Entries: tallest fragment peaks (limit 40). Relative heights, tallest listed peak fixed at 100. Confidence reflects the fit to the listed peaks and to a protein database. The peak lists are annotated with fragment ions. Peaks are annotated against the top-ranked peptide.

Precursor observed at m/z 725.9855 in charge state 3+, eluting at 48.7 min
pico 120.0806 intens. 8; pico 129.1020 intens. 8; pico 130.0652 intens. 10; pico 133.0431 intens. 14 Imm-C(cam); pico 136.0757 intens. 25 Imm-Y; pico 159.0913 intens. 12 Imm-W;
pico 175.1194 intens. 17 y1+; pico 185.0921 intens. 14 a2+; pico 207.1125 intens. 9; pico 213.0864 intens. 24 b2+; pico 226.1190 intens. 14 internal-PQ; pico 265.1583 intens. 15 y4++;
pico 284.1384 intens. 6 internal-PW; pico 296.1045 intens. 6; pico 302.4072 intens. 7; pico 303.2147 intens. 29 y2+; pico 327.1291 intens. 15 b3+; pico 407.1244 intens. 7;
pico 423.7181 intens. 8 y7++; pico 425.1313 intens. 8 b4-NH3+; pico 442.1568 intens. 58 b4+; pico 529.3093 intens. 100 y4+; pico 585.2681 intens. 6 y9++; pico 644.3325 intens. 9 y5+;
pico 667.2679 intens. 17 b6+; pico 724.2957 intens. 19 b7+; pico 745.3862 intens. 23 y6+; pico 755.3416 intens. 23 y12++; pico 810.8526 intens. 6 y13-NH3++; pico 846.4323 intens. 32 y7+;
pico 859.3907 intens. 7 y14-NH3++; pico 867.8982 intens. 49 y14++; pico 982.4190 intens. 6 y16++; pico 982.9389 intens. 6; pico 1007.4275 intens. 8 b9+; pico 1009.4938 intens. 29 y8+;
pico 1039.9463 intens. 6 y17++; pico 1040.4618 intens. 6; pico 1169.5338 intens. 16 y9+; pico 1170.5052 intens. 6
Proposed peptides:
1. PDNDPQGPWC[Carbamidomethyl]YTTDPEKR, probability 99%
Formula: C93H134N26O33S
Monoisotopic mass: 2174.9327 Da
Error: +0.9 ppm
Explained intensity: 89%
Bond coverage: 14 of 17
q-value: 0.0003
Species: Homo sapiens
Measured neutral mass: 2174.935 Da
Peptide ends: one end was not made by the enzyme
Order not shown by the fragments: P5-Q6, P8-W9, P15-E16

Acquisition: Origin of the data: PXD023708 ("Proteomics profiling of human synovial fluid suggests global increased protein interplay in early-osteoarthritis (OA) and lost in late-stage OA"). Material from Homo sapiens was analysed. Enzymatic digestion was performed using trypsin. Instrument: Q Exactive HF-X, HCD.